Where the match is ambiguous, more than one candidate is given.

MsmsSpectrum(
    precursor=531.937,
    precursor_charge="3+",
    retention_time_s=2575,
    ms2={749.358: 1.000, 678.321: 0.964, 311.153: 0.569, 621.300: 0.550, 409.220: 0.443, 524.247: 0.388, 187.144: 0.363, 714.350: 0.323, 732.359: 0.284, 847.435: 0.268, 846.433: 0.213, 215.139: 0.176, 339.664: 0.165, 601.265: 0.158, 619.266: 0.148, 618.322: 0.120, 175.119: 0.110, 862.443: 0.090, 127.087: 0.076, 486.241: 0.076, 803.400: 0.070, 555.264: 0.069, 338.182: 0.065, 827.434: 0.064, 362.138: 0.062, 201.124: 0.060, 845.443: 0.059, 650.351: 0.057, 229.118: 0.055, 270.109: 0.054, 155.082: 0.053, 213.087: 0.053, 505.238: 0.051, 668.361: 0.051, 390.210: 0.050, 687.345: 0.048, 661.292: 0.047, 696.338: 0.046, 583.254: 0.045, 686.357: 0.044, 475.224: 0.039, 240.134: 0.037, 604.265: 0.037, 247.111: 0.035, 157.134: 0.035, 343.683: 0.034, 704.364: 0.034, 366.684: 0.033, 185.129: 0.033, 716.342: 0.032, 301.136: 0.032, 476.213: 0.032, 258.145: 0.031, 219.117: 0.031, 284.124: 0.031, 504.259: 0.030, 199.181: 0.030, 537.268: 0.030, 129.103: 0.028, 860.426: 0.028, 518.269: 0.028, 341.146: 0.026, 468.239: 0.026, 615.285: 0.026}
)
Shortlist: {"EKM(+15.99)VDILAGPDAYR": "99%"}
PTMs: oxidation on M3 | Molecular formula: C69H112N18O23S | Explained intensity: 75% | Cleavages seen: 9 of 13 | Observed mass: 1592.789 Da | Order not fixed by the main ion series: E1-K2, M3-I6
Fragment annotation: 127.09 [internal GP-CO] | 155.08 [internal GP] | 157.13 [internal LA-CO] | 175.12 [y1] | 185.13 [internal LA] | 201.12 [internal DI-CO] | 213.09 [internal PD] | 219.12 [internal M(+15.99)V-CO] | 229.12 [internal DI] | 240.13 [b2-H2O] | 247.11 [internal M(+15.99)V] | 258.15 [b2] | 270.11 [internal GPD] | 284.12 [internal PDA] | 301.14 [b5-H2O^2] | 311.15 [y5^2] | 338.18 [y2] | 339.66 [y6^2] | 341.15 [internal AGPD] | 362.14 [internal M(+15.99)VD] | 366.68 [b6^2] | 409.22 [y3] | 475.22 [internal M(+15.99)VDI] | 486.24 [b4-H2O] | 524.25 [y4] | 537.27 [y10-NH3^2] | 601.27 [b5-H2O] | 621.30 [y5] | 661.29 [y6-NH3] | 668.36 [b6-CH4SO] | 678.32 [y6] | 704.36 [a6] | 714.35 [b6-H2O] | 732.36 [b6] | 749.36 [y7] | 827.43 [b7-H2O] | 845.44 [b7] | 862.44 [y8]

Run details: Material from Homo sapiens was analysed. The digestion used trypsin. Fragmentation mode: HCD.